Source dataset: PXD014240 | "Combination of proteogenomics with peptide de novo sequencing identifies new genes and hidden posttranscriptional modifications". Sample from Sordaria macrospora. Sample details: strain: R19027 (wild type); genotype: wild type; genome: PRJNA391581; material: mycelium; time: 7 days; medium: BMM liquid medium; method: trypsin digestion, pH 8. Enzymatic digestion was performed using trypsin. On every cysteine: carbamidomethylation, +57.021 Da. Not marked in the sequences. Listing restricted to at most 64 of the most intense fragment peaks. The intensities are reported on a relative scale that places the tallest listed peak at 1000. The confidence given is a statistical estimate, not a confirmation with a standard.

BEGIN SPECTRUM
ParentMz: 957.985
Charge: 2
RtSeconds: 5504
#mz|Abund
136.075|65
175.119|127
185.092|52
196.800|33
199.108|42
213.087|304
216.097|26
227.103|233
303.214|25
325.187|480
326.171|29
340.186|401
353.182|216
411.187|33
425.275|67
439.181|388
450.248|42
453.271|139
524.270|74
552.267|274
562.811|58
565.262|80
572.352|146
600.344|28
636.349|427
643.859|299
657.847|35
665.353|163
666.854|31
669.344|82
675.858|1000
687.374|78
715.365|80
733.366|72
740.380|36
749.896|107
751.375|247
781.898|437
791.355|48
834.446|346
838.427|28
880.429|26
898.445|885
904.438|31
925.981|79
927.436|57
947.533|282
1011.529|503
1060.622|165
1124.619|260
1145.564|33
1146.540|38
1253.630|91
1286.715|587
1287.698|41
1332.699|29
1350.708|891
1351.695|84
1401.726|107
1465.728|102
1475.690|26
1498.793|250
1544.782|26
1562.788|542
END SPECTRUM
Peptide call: [Gln->pyro-Glu]-QGALPDPELIFDSVM[Oxidation]KR
Reliability: very high
PTMs: cyclisation to pyroglutamate on the N-terminus and oxidation on M15 | Molecular formula: C85H135N21O27S | Theoretical neutral mass: 1913.9557 Da | Intensity explained: 92% | Neutral mass: 1913.955 Da
Assignments:
- 175.119: y1
- 303.214: y2
- 450.248: y3
- 636.349: y5
- 751.375: y6
- 898.445: y7
- 1011.529: y8
- 1124.619: y9
- 562.811: y9(2+)
- 1350.708: y11
- 675.858: y11(2+)
- 733.366: y12(2+)
- 1562.788: y13
- 781.898: y13(2+)
- 353.182: b4
- 565.262: b6
- 791.355: b8
- 904.438: b9
- 1465.728: b14
- 572.352: y5-CH4SO
- 687.374: y6-CH4SO
- 834.446: y7-CH4SO
- 880.429: y7-H2O
- 947.533: y8-CH4SO
- 1060.622: y9-CH4SO
- 1286.715: y11-CH4SO
- 1332.699: y11-H2O
- 643.859: y11-CH4SO(2+)
- 666.854: y11-H2O(2+)
- 1498.793: y13-CH4SO
- 1544.782: y13-H2O
- 749.896: y13-CH4SO(2+)
- 325.187: a4
- 925.981: p-CH4SO(2+)
- 185.092: int(PD-CO)
- 199.108: int(PE-CO)
- 213.087: int(PD)
- 227.103: int(PE)
- 326.171: int(LPD)
- 340.186: int(PEL)
- 439.181: int(PDPE)
- 453.271: int(PELI)
- 552.267: int(PDPEL)
- 665.353: int(PDPELI)
- 715.365: int(PELIFD)